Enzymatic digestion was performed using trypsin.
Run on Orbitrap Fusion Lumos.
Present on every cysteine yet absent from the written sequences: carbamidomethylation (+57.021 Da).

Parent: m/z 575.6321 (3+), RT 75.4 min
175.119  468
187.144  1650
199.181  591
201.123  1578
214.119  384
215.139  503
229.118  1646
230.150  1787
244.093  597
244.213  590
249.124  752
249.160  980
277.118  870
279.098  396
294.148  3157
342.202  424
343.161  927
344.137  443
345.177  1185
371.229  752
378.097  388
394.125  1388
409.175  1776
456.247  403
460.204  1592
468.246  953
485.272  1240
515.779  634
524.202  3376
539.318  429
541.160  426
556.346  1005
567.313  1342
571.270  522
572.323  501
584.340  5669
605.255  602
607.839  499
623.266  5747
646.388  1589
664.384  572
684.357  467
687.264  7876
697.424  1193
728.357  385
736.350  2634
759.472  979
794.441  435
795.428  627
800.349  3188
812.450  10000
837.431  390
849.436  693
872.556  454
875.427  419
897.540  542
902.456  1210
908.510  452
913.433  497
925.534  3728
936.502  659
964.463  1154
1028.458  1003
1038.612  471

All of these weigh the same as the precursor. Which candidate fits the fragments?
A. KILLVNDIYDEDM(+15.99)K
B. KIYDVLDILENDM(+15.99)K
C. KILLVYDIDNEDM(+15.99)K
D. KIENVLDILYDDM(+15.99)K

D: KIENVLDILYDDM(+15.99)K.

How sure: very strong
Labelled peaks:
y2	294.148
y3	409.175
y4	524.202
y5	687.264
y5++	344.137
y6	800.349
y7	913.433
y8	1028.458
y9++	571.270
b3	371.229
b4	485.272
b5	584.340
b6	697.424
b7	812.450
b8	925.534
b9	1038.612
y2-CH4SO	230.150
y2-NH3	277.118
y3-CH4SO	345.177
y4-CH4SO	460.204
y5-CH4SO	623.266
y6-CH4SO	736.350
y7-CH4SO	849.436
y8-CH4SO	964.463
b4-NH3	468.246
b5-NH3	567.313
b7-H2O	794.441
b7-NH3	795.428
b8-NH3	908.510
a5	556.346
a8	897.540
internal LD-CO	201.123
internal NV	214.119
internal LD	229.118
internal EN	244.093
internal YD	279.098
internal LDI	342.202
internal ENV	343.161
internal DDM(+15.99)	378.097
internal YDD	394.125
internal IENV	456.247
internal YDDM(+15.99)	541.160